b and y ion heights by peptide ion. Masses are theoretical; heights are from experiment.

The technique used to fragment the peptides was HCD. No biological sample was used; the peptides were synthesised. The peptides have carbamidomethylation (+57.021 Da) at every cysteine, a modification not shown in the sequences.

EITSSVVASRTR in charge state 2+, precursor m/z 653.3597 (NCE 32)
175.119 100 y1
243.134 52 b2
519.300 23 y4
532.296 86 y10++
588.838 77 y11++
590.337 25 y5
689.405 34 y6
788.474 28 y7
875.506 59 y8
962.538 45 y9
1063.585 37 y10

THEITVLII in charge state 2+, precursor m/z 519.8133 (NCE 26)
132.102 22 y1
245.186 23 y2
341.182 3 b6++
397.724 10 b7++
481.241 5 b4
681.357 43 b6
794.441 100 b7
907.525 15 b8

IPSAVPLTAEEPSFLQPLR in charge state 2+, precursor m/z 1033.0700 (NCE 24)
175.119 7 y1
211.144 5 b2
298.176 3 b3
369.213 25 b4
385.256 11 y3
468.282 100 b5
513.314 4 y4
565.334 2 b6
678.419 4 b7
779.466 5 b8
799.433 33 y14++
848.967 4 y15++
850.503 3 b9
957.552 18 y8
976.528 8 y18++
979.546 3 b10
1086.594 6 y9
1108.589 5 b11
1215.637 9 y10
1286.674 11 y11
1387.722 11 y12
1597.858 95 y14

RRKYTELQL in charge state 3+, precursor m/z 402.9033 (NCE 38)
132.102 37 y1
157.108 2 b2++
221.156 3 b3++
260.160 1 y2
302.688 2 b4++
313.210 5 b2
353.211 11 b5++
417.733 100 b6++
441.304 1 b3
447.750 1 y7++
474.275 21 b7++
538.304 6 b8++
604.368 1 b4
705.415 1 b5
834.458 8 b6
947.542 1 b7

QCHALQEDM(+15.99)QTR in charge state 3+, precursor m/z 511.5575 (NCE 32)
175.119 37 y1
213.581 1 b3++
249.100 11 b4++
276.134 10 y4++
276.167 62 y2
289.096 6 b2
305.642 29 b5++
333.647 14 y5++
369.671 16 b6++
404.225 89 y3
426.155 37 b3
434.193 1 b7++
462.198 2 y7++
491.706 8 b8++
497.193 65 b4
518.740 1 y8++
551.261 74 y4
610.277 100 b5
622.788 4 y10++
666.288 92 y5
702.803 6 y11++
738.335 15 b6
795.330 94 y6
867.378 5 b7
923.389 28 y7
982.405 3 b8
1036.473 4 y8
1107.510 2 y9

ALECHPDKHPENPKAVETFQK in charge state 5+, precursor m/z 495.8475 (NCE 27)
147.113 21 y1
185.128 60 b2
275.171 8 y2
376.203 6 y6++
411.721 3 y7++
422.240 9 y3
463.245 58 y12+++
508.932 31 y13+++
523.287 27 y4
524.295 14 y9++
551.630 67 y14+++
581.317 13 y10++
589.972 3 y15+++
611.261 4 b5
622.323 76 y16+++
645.838 4 y11++
652.330 41 y5
657.798 3 b11++
668.010 38 y17+++
685.330 5 b18+++
694.364 100 y12++
714.820 3 b12++
721.353 24 y18+++
734.353 3 b19+++
751.398 23 y6
762.894 15 y13++
764.367 9 y19+++
822.436 39 y7
827.394 3 b14++
884.455 3 y15++
932.981 5 y16++
1047.583 3 y9
1387.722 3 y12

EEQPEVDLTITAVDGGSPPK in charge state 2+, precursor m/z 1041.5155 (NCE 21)
259.092 3 b2
341.218 27 y3
387.151 26 b3
542.293 7 y6
613.246 5 b5
657.320 16 y7
712.315 20 b6
756.389 14 y8
848.444 100 y17++
912.473 25 y18++
928.473 48 y10
940.426 17 b8
1142.605 34 y12
1154.558 6 b10
1255.689 12 y13
1370.716 47 y14
1425.711 3 b13
1469.785 8 y15
1695.880 39 y17
1741.813 6 b17